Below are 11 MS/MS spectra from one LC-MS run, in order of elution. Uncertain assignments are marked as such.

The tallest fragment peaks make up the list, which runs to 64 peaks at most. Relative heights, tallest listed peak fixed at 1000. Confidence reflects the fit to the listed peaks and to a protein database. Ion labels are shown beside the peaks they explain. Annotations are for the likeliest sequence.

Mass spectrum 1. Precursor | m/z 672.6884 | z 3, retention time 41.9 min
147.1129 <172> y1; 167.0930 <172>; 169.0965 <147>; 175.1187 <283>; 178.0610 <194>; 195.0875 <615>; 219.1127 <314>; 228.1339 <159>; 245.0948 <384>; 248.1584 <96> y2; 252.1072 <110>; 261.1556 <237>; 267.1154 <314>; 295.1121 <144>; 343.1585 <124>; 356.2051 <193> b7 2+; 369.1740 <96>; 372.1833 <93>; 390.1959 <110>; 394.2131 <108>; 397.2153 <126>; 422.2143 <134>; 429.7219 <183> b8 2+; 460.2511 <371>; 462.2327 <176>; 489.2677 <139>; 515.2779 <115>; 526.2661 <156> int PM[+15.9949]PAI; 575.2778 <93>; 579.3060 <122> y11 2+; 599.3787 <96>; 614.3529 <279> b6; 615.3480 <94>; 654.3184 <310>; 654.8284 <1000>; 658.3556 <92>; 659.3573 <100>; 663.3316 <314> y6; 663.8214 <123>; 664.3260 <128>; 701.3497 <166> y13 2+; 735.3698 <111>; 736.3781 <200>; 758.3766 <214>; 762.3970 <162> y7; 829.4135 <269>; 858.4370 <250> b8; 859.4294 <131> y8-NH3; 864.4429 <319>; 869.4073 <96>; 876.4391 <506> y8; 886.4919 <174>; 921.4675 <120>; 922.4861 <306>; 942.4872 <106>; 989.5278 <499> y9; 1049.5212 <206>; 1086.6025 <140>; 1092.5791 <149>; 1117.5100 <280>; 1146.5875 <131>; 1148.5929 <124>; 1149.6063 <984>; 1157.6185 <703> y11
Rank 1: VKN[+0.9840]GTLPM[+15.9949]PAINVNDSVTK isolated at M+1
Probability: 85%
Modifications: deamidation on N3 and oxidation on M8
Share of listed intensity explained: 27%

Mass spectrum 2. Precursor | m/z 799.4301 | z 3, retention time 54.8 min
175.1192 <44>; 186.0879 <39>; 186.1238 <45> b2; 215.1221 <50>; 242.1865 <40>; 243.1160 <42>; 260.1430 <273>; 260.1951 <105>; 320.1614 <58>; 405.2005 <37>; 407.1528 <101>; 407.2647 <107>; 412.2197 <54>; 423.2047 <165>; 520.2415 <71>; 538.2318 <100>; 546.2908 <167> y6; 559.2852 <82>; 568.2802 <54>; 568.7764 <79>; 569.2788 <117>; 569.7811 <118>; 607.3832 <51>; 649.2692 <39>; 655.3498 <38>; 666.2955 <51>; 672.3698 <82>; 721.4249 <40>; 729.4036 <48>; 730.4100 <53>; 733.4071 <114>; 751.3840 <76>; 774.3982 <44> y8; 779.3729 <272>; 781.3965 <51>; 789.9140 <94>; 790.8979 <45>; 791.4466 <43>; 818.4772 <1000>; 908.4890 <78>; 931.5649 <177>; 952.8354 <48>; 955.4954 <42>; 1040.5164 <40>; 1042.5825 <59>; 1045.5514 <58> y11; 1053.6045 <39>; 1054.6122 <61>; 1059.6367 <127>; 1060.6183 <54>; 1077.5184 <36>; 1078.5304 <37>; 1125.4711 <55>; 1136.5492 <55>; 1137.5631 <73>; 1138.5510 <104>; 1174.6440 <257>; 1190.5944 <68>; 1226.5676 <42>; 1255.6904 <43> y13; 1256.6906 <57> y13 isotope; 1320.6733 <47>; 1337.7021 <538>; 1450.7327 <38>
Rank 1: GKEGIATSIGHSPISALIDPSAGSK isolated at M+3
Probability: 60%

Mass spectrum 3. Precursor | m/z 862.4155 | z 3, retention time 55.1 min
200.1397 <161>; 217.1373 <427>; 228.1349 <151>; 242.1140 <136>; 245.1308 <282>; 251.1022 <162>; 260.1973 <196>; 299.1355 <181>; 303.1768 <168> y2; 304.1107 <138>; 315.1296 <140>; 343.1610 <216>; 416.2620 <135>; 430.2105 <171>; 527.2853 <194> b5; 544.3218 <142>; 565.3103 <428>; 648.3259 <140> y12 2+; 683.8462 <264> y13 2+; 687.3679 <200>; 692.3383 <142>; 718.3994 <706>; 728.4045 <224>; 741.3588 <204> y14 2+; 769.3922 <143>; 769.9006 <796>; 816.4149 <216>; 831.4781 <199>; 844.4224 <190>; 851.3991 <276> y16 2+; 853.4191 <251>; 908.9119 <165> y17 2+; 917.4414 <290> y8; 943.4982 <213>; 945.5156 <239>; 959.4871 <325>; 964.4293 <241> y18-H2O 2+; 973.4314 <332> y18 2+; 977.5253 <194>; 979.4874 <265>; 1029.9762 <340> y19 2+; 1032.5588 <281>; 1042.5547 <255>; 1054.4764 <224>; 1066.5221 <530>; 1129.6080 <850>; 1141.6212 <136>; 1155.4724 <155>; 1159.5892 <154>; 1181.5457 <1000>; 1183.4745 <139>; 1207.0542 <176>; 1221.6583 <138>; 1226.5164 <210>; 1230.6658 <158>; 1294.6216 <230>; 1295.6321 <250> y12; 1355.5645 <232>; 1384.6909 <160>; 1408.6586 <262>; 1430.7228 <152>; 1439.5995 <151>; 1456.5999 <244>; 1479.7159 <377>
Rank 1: VAENLIEDGYN[+0.9840]AGALHGDLSQNQR
Probability: 90%
Modifications: deamidation on N11
Error: +3.6 ppm
Share of listed intensity explained: 17%

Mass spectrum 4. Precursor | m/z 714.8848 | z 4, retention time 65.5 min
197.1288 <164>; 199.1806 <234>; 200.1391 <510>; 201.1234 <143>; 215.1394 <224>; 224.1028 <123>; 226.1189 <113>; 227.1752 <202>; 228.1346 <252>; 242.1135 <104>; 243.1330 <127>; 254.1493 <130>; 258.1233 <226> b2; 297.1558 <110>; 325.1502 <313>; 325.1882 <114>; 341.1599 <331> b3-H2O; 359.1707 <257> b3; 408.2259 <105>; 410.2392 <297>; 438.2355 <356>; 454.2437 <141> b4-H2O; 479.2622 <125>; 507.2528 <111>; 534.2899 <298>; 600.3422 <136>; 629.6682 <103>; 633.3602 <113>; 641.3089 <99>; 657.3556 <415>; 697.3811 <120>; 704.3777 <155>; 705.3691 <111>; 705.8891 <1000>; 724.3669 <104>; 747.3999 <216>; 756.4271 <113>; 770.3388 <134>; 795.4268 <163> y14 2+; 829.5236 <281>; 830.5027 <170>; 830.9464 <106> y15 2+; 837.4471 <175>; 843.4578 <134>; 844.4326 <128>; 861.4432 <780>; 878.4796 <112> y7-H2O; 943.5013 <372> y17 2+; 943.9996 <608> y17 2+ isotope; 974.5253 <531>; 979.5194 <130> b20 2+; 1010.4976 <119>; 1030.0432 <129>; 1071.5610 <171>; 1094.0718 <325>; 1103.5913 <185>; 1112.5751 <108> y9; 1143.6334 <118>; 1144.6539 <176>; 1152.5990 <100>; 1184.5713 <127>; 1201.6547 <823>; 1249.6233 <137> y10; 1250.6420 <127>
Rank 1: AWTIPVGATAPQAAGVIHTDFEKGFIR isolated at M+3
Probability: 75%
Next best: AWTIPVGATAPQ[+0.9840]AAGVIHTDFEKGFIR isolated at M+2 (prob. 15%)
The 1 Da shift has two readings: isotope or deamidation.

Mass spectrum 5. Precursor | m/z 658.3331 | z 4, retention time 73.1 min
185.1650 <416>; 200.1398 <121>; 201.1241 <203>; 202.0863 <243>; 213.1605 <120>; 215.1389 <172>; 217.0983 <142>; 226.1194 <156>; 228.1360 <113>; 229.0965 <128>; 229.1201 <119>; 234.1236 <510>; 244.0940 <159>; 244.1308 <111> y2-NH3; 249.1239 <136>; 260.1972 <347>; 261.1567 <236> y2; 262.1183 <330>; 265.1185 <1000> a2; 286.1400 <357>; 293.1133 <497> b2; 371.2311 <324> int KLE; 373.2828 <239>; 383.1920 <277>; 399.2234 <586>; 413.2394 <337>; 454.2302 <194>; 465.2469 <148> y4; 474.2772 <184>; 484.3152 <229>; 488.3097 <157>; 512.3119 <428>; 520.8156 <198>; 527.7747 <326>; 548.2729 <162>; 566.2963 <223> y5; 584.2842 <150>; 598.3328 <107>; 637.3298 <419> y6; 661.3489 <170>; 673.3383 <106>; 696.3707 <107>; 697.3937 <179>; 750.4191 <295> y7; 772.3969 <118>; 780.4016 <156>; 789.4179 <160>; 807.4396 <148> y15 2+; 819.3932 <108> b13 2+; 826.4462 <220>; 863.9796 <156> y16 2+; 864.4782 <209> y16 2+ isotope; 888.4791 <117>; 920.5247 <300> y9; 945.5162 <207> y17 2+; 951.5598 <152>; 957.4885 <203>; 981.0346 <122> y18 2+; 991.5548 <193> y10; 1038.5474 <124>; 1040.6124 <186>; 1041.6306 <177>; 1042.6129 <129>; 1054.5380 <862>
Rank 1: YEFNNAYLDKLEHAGLIATGFNK isolated at M+2
Probability: 85%
Next best: YEFNN[+0.9840]AYLDKLEHAGLIATGFNK isolated at M+1 (prob. 10%)
The 1 Da shift has two readings: isotope or deamidation.
Modifications: none
Share of listed intensity explained: 31%

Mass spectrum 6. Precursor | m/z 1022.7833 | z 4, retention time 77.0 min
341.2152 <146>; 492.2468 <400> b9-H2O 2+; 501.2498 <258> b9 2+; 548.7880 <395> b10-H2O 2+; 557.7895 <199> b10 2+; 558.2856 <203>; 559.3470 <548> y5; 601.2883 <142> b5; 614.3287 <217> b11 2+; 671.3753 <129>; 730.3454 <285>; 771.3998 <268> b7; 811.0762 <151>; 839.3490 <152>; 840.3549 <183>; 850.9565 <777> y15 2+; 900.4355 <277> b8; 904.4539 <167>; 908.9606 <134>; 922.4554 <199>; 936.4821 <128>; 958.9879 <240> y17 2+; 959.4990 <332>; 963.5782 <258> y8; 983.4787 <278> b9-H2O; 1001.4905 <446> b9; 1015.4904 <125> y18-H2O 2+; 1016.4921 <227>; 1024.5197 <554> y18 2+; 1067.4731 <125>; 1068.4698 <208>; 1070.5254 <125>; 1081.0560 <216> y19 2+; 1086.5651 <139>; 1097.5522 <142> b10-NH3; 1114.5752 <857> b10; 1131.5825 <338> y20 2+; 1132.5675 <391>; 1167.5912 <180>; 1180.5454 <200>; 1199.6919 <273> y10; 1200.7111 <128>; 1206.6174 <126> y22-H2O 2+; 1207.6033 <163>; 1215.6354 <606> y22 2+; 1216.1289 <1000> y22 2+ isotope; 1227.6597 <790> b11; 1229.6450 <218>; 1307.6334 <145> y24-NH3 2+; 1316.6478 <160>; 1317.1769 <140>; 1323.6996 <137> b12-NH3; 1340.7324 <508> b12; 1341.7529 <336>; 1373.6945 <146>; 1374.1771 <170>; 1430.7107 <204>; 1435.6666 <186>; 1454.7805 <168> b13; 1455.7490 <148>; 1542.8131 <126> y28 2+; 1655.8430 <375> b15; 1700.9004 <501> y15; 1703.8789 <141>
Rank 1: SLREDGIETILINSNPATIMTDPSMADHVYLKPLTTK isolated at M+3
Probability: 85%
Modifications: none
Share of listed intensity explained: 66%

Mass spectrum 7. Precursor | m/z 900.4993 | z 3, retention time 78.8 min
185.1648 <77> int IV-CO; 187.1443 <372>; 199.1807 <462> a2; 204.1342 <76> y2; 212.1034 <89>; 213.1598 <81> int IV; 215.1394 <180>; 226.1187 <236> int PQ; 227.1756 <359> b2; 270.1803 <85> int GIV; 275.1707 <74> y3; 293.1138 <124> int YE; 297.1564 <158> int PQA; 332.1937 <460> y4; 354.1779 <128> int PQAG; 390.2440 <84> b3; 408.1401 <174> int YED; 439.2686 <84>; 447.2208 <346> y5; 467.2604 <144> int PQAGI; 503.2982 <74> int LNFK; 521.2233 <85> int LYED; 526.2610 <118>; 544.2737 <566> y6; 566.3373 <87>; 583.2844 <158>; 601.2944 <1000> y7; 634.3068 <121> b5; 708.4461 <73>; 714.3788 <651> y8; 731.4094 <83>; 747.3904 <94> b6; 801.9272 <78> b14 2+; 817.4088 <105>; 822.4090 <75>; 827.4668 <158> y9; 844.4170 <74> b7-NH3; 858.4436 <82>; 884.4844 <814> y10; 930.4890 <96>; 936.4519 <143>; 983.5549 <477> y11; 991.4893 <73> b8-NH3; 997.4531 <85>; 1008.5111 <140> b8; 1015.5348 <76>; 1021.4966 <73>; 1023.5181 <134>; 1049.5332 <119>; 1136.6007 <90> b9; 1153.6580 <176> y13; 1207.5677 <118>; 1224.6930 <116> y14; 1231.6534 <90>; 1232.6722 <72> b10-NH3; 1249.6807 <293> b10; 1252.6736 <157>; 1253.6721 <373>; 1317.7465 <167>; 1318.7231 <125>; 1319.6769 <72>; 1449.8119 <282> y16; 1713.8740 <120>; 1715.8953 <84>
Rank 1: LLYEDLNFKLPQAGIVGIIGPN[+0.9840]GAGK isolated at M+1
Probability: 90%
Modifications: deamidation on N22
Share of listed intensity explained: 71%

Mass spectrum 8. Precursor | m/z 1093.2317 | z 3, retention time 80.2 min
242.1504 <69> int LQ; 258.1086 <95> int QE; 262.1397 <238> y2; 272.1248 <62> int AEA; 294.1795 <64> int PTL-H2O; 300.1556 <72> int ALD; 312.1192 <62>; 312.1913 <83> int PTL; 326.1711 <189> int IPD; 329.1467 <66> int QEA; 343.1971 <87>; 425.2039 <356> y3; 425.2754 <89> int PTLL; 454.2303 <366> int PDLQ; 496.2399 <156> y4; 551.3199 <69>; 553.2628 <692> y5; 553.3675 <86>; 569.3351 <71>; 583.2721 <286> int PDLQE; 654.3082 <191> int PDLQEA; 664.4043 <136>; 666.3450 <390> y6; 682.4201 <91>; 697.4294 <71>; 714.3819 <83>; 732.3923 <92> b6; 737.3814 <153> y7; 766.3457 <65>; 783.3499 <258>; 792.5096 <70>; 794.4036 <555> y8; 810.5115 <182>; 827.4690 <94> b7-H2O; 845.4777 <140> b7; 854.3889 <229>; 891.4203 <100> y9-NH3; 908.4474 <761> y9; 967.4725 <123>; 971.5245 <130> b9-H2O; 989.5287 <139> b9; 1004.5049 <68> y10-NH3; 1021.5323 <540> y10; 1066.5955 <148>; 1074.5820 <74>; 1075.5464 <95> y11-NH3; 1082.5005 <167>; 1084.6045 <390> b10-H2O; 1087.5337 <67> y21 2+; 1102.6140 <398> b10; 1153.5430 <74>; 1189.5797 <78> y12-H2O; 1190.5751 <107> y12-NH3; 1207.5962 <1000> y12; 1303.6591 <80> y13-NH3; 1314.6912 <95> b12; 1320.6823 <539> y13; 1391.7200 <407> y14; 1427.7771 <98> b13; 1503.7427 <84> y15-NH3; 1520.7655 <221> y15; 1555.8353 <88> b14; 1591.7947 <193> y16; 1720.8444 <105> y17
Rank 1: EYKPTLLGSIPDLQEAEALDALNGALGAYDK isolated at M+2
Probability: 99%
Modifications: none
Share of listed intensity explained: 83%

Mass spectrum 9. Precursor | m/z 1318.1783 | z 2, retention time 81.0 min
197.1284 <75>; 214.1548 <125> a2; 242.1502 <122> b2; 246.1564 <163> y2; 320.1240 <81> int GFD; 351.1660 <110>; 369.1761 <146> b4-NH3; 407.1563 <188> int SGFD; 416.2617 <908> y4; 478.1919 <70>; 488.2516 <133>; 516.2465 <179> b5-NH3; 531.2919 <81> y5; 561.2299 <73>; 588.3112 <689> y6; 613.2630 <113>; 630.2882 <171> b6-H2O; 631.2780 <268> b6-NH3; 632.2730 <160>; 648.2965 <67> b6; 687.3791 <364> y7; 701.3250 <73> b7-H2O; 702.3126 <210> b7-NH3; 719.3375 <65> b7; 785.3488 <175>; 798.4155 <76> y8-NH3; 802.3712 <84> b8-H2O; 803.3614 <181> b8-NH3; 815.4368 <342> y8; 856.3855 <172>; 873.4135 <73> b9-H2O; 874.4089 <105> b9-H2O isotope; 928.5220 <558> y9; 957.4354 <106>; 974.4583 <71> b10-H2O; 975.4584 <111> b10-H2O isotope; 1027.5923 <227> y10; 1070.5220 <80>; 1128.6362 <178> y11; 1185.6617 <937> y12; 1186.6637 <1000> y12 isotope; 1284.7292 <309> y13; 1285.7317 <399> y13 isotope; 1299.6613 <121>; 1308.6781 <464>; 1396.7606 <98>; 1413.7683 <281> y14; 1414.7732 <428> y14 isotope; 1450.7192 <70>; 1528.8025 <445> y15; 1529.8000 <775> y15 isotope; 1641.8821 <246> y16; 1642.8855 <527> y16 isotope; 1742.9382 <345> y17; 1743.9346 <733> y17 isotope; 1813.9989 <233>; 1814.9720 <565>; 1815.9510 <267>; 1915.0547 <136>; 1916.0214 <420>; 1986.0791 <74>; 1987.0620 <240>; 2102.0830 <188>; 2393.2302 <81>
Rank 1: QLSGFDATATLDEVGTVLQVGDGIAR isolated at M+2
Probability: 99%
Modifications: none
Share of listed intensity explained: 74%

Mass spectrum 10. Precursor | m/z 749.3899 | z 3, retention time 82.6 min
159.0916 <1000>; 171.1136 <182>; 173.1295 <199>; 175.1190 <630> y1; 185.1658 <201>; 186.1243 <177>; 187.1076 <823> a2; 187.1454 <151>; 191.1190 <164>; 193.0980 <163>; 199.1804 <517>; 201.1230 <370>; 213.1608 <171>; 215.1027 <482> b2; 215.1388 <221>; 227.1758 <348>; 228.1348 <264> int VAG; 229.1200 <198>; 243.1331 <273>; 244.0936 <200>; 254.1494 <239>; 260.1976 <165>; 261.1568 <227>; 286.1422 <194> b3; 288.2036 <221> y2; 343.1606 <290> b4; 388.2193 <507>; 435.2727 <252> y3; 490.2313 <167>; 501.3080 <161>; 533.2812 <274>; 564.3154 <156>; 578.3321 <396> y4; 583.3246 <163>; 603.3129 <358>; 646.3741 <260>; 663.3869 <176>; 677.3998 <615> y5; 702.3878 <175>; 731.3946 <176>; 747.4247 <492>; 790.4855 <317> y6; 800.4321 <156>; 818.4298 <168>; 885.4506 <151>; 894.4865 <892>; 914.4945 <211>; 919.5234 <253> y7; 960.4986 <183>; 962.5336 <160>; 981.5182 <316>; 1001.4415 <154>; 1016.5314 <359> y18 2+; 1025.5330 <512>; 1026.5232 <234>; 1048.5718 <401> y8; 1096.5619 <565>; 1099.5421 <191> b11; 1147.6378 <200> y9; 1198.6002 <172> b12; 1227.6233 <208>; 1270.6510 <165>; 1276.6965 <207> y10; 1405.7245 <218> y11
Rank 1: DVAGLEGAKEEVEEIVE[+14.0157]FLR
Probability: 90%
Modifications: methylation on E17
Error: +0.0 ppm
Share of listed intensity explained: 35%

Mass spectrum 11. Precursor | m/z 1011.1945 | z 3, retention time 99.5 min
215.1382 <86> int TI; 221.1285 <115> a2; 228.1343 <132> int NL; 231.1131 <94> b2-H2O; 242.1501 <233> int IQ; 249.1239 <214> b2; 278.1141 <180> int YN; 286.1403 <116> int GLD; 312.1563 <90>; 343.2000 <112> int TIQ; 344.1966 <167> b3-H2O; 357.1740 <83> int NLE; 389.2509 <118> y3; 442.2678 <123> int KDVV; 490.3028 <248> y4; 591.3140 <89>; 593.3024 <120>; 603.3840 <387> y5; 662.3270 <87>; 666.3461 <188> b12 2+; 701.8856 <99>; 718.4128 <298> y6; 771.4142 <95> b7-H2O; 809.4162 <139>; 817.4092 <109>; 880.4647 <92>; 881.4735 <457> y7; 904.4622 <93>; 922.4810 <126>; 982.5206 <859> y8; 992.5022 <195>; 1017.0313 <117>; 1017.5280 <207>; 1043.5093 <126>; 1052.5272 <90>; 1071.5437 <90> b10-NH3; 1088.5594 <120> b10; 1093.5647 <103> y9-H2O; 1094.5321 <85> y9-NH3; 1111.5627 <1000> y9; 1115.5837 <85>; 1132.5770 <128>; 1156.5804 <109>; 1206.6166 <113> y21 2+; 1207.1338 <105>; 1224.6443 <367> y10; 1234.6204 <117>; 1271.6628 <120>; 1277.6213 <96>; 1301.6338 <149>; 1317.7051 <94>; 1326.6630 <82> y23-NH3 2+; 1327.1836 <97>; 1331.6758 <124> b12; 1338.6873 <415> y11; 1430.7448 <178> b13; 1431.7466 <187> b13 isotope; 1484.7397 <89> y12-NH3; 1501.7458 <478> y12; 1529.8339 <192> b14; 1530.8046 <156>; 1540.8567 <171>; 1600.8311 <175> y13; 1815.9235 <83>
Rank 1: FTIQEGLDAIKDVVYNLETYDITTIR isolated at M+1
Probability: 99%
Modifications: none
Share of listed intensity explained: 71%

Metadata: Biological source: Maribacter sp. MAR_2009_72. Conditions of this sample: strain: MAR_2009_72 (DSM 29384); material: cells; medium: HaHa_100V with 0.3 g/L casamino acids; treatment: galactose; dose: 2 g/L; time: harvest at OD600 0.25. Protease: trypsin. Peptides were fragmented with HCD and the spectra were recorded on Q Exactive HF.